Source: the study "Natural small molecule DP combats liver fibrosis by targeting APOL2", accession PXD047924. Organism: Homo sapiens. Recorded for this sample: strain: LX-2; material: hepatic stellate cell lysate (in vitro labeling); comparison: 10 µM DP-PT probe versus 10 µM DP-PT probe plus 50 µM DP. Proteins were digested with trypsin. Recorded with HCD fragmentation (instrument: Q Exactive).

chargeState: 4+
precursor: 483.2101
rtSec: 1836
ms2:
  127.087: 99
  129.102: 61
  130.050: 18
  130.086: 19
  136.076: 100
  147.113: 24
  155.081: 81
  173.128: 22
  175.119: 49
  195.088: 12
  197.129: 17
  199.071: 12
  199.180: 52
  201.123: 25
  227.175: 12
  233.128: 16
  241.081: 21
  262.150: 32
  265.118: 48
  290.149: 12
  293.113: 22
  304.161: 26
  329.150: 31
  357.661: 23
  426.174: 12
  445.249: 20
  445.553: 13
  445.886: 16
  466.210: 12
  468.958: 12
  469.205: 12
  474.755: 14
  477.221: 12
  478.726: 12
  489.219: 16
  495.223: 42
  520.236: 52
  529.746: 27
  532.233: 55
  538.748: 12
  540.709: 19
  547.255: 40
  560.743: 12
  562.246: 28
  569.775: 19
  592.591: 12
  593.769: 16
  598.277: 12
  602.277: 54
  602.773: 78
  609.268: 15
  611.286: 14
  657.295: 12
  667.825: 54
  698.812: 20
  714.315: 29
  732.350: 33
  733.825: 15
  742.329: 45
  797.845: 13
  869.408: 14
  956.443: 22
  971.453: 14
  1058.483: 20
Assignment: GPYESGSGHSSGLGHQ[Deamidated]ESR
Confidence: very likely, 85%
Formula: C78H116N26O32
Calculated monoisotopic mass: 1928.8249 Da
Error: -7.0 ppm
Backbone bonds with an ion: 12 of 18
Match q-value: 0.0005
Taxon: Homo sapiens
Stretches of unproven order: Y3-E4, G6-G8, S11-L13, Q16-E17
Assigned peaks:
175.119,y1 +R
262.150,y2 +S
520.236,y4 +Q[Deamidated]E
657.295,y5 +H
329.150,y5^2
714.315,y6 +G
357.661,y6^2
971.453,y9 +SGL
1058.483,y10 +S
529.746,y10^2
598.277,y11^2 +H
698.812,y14^2 +GSG
466.210,y14^3
742.329,y15^2 +S
495.223,y15^3
592.591,y17^3 +YE
468.958,y18^4 +P
155.081,b2 +GP
477.221,y9-18^2
797.845,y16-18^2
127.087,a2
290.149,a3
195.088,internal GH
265.118,internal YE-28
293.113,internal YE
136.076,immonium Y
469.205,y18^4 isotope